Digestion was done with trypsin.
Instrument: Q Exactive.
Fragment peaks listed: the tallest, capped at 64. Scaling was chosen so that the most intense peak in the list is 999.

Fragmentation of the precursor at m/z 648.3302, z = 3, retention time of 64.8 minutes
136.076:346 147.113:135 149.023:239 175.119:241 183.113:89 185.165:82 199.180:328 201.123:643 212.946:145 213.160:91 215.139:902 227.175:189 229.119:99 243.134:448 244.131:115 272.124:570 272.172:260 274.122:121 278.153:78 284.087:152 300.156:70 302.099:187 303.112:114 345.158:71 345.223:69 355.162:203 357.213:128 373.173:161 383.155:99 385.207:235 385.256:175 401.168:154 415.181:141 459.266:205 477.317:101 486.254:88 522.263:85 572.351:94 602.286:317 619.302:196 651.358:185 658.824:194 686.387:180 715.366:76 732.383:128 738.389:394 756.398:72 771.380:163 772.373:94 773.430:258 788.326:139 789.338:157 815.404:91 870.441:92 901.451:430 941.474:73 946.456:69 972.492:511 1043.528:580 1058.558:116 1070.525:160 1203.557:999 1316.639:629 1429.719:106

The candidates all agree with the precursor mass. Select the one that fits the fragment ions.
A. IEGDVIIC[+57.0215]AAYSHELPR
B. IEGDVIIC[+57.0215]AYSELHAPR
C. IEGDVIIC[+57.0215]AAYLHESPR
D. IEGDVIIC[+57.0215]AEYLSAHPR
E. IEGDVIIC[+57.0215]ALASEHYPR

Candidate A.

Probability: 0.99
Assignments: 136.076 is Imm-Y, 175.119 is y1+, 185.165 is internal VI-CO, 199.180 is internal II-CO, 213.160 is internal VI, 215.139 is a2+, 227.175 is internal II, 243.134 is b2+, 272.124 is internal GDV, 272.172 is y2+, 274.122 is internal IC[+57.0215], 284.087 is internal EGD-H2O, 300.156 is b3+, 302.099 is internal EGD, 303.112 is internal C[+57.0215]AA, 345.158 is internal IC[+57.0215]A, 385.207 is internal GDVI, 385.256 is y3+, 401.168 is internal EGDV, 415.181 is b4+, 522.263 is y9++, 602.286 is y10++, 651.358 is y5+, 658.824 is y11++, 715.366 is y12++, 738.389 is y6+, 901.451 is y7+, 972.492 is y8+, 1043.528 is y9+, 1203.557 is y10+, 1316.639 is y11+, 1429.719 is y12+